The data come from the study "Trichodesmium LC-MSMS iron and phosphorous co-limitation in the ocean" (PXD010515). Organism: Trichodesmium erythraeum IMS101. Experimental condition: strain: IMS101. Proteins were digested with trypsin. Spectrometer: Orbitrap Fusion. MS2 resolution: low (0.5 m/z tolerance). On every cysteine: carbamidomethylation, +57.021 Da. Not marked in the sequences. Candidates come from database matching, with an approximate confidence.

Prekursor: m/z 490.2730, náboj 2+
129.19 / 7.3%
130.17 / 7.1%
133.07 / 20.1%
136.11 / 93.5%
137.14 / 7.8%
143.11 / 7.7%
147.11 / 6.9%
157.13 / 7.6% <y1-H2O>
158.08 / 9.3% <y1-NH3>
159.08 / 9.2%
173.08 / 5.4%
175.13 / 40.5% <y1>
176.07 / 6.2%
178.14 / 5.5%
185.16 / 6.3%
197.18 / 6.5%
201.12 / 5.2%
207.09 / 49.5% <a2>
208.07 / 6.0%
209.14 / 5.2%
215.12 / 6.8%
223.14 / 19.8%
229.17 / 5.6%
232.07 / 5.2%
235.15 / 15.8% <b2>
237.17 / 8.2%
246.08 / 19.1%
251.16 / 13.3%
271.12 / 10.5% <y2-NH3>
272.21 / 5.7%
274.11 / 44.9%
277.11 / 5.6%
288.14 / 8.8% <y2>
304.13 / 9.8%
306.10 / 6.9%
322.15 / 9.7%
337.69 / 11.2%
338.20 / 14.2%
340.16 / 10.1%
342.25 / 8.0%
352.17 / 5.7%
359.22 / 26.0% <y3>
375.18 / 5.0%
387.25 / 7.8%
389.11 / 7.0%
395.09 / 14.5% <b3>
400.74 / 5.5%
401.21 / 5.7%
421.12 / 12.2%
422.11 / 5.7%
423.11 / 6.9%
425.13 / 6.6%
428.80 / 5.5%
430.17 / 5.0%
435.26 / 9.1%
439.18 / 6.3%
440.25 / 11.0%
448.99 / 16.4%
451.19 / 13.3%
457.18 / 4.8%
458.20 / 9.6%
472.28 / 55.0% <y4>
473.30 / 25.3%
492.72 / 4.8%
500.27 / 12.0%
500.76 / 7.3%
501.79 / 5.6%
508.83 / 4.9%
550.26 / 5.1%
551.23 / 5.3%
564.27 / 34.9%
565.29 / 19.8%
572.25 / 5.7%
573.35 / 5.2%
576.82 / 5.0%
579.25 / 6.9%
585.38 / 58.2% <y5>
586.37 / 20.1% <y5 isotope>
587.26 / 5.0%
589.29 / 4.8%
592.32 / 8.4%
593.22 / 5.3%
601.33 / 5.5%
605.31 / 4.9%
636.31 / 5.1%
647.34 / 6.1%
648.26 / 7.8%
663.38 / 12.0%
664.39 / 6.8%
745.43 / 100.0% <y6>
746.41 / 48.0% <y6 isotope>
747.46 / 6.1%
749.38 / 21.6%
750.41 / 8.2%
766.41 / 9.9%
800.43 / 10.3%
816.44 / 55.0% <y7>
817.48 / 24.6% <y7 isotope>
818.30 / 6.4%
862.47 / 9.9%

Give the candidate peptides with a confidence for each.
{"YACLLALR": "99%"}

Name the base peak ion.
The peak at m/z 745.43 is y6: the last 6 residues (CLLALR), charge 1+.

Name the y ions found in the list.
y1, y2, y3, y4, y5, y6 and y7.